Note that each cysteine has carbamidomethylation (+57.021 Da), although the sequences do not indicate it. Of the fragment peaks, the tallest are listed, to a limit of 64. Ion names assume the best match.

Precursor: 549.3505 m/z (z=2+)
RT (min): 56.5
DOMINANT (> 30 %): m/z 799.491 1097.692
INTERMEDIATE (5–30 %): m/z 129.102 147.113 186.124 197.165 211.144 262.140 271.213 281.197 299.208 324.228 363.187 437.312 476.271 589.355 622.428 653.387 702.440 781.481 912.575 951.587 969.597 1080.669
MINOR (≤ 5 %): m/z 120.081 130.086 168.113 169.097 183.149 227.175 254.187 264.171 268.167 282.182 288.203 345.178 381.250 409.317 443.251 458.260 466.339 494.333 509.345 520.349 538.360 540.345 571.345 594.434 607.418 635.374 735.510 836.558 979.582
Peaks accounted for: y1 +K at 147.113, y2 +D at 262.140, y3 +T at 363.187, y4 +L at 476.271, y5 +L at 589.355, y6 +I at 702.440, y7 +P at 799.491, y8 +I at 912.575, y9 +G at 969.597, b2 +KG at 186.124, b3 +I at 299.208, b5 +PI at 509.345, b6 +L at 622.428, b7 +L at 735.510, b8 +T at 836.558, b9 +D at 951.587, y1-18 at 129.102, y1-17 at 130.086, y3-18 at 345.178, y4-18 at 458.260, y5-18 at 571.345, y7-18 at 781.481, b2-18 at 168.113, b2-17 at 169.097, b3-18 at 281.197, b3-17 at 282.182, a3 at 271.213, a6 at 594.434, prec-18^2+ at 540.345, prec at 1097.692, int IP-28 at 183.149, int IP at 211.144, int IL at 227.175, int GIP at 268.167, int IPI at 324.228, int GIPI at 381.250, int IPIL at 437.312, int LLTD at 443.251, int PILLT at 538.360, int PILLTD at 653.387
ID: KGIPILLTDK
Est. probability: 0.99
PTMs: none | Chemical formula: C51H92N12O14 | Theoretical neutral mass: 1096.6856 Da | Mass error: +0.8 ppm | Share of listed intensity explained: 92% | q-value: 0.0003 | Order not shown by the fragments: none

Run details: Proteins were subjected to digestion with trypsin. These spectra were measured on Orbitrap Exploris 480.